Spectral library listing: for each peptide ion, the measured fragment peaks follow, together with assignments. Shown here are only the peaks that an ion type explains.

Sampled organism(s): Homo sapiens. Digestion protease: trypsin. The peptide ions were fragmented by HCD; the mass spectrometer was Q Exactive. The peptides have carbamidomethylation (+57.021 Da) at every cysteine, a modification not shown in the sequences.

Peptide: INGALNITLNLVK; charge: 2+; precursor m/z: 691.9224
129.102[575] <y1-H2O>
130.086[404] <y1-NH3>
147.113[645] <y1>
200.140[397] <a2>
211.108[242] <b2-NH3>
228.135[999] <b2>
243.109[565] <int. NGA>
246.182[318] <y2>
285.156[504] <b3>
311.171[725] <int. NIT-H2O>
329.181[358] <int. NIT>
339.167[218] <b4-NH3>
356.194[235] <b4>
442.269[253] <int. LNIT>
473.308[291] <y4>
687.443[494] <y6>
800.518[227] <y7>
914.564[278] <y8>
1027.643[302] <y9>
Probability: 99%

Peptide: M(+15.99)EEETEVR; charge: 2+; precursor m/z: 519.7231
72.082[102] <imm V>
74.061[846] <imm T>
84.045[391] <imm E-H2O>
102.056[381] <imm E>
175.119[702] <y1>
213.087[260] <b2-CH4SO>
249.091[492] <a2>
257.162[217] <y2-NH3>
259.075[194] <b2-H2O>
274.188[999] <y2>
277.086[193] <b2>
342.131[234] <b3-CH4SO>
403.232[279] <y3>
406.129[166] <b3>
504.278[640] <y4>
615.310[104] <y5-H2O>
633.322[498] <y5>
762.365[587] <y6>
891.404[159] <y7>
Probability: 99%

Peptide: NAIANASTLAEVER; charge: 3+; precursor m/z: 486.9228
102.055[124] <imm E>
157.133[275] <int. AI-CO>
158.092[904] <a2>
169.061[121] <b2-NH3>
173.092[173] <int. AE-CO>
175.119[863] <y1>
185.129[206] <int. AI>
186.088[940] <b2>
201.087[189] <int. AE>
201.124[183] <int. EV-CO>
229.118[122] <int. EV>
257.124[184] <int. ANA>
287.135[132] <y2-NH3>
299.170[476] <b3>
304.161[151] <y2>
370.207[196] <b4>
403.230[471] <y3>
532.273[503] <y4>
603.310[999] <y5>
716.393[360] <y6>
817.443[273] <y7>
Probability: 99%

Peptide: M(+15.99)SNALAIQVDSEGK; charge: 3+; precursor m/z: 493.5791
102.056[106] <imm E>
129.103[999] <y1-H2O>
130.087[520] <y1-NH3>
147.114[646] <y1>
186.125[107] <y2-H2O>
204.135[475] <y2>
235.077[75] <b2>
315.168[111] <y3-H2O>
420.156[254] <b4>
420.213[272] <y4>
533.240[82] <b5>
535.238[295] <y5>
604.281[113] <b6>
634.309[454] <y6>
745.336[336] <y7-NH3>
Probability: 99%

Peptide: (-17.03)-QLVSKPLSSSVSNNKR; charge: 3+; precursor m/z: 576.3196
159.113[84] <int. VS-CO>
169.097[346] <int. VS-H2O>
175.119[291] <y1>
183.149[314] <int. PL-CO>
187.108[84] <int. VS>
197.128[164] <a2>
198.125[92] <int. SK-H2O>
211.144[174] <int. PL>
216.134[314] <int. SK>
280.166[50] <int. PLS-H2O>
298.176[88] <int. PLS>
309.670[159] <y5++>
324.194[93] <b3>
383.229[285] <a4>
411.224[94] <b4>
489.752[95] <y9++>
531.300[197] <y4>
594.821[323] <y11++>
601.307[125] <y5-NH3>
618.332[999] <y5>
717.400[290] <y6>
804.425[212] <y7>
891.462[212] <y8>
978.491[349] <y9>
1188.633[122] <y11>
Probability: 99%

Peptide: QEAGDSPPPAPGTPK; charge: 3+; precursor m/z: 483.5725
101.072[643] <a1>
102.056[522] <imm E>
129.103[791] <y1-H2O>
130.087[471] <y1-NH3>
147.113[546] <y1>
240.099[485] <b2-H2O>
241.081[718] <b2-NH3>
244.166[887] <y2>
258.109[511] <b2>
481.280[248] <y5-H2O>
499.287[999] <y5>
570.215[550] <b6-H2O>
588.225[413] <b6>
667.374[602] <y7>
764.429[696] <y8>
Probability: 99%